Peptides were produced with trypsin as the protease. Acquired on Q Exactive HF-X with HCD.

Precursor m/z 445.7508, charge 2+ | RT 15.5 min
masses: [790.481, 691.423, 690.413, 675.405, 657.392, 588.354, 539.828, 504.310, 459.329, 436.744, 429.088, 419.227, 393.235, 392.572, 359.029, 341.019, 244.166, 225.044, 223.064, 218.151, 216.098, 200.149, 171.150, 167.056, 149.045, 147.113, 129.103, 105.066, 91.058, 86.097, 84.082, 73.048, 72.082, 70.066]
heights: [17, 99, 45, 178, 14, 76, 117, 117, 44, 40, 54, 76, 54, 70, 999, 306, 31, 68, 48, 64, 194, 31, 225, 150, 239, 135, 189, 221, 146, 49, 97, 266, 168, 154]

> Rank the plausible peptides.
SQTDKLAK (confidence 98%)

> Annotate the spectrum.
84.082 is K-NH3 immonium, 86.097 is L/I immonium, 129.103 is y1-H2O, 147.113 is y1, 216.098 is b2, 218.151 is y2, 436.744 is precursor-H2O²⁺, 459.329 is y4, 657.392 is y6-H2O, 675.405 is y6

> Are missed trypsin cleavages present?
The peptide has 1, after K5.

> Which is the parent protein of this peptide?
Protein FAM98A (Fam98a, Q3TJZ6), residues 241 to 248.